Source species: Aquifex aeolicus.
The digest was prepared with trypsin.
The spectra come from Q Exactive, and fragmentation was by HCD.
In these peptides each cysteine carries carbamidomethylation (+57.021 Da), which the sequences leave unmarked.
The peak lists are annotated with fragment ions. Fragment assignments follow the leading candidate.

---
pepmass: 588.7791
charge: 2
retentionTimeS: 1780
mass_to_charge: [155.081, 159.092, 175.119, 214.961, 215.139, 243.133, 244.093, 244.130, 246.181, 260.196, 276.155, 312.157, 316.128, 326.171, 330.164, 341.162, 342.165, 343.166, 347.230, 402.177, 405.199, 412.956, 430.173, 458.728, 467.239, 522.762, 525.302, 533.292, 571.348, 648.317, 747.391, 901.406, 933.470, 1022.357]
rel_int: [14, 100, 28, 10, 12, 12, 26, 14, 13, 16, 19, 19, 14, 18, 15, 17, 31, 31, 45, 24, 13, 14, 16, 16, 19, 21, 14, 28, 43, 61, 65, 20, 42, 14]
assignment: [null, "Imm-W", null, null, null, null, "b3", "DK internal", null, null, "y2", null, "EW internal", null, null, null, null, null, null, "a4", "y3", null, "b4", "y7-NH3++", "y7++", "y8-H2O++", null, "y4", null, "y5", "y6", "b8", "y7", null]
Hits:
1) GGEWVDKEEK, very strong
PTMs: none
Chemical formula: C51H77N13O19
Backbone bonds with an ion: 6 of 9
Protein match: Aldehyde dehydrogenase (aldH1, O66573)
Taxon: Aquifex aeolicus
Precursor neutral mass: 1175.544 Da
Termini: one end was not made by the enzyme
Residues the ladder does not order: G1-E3, E9-K10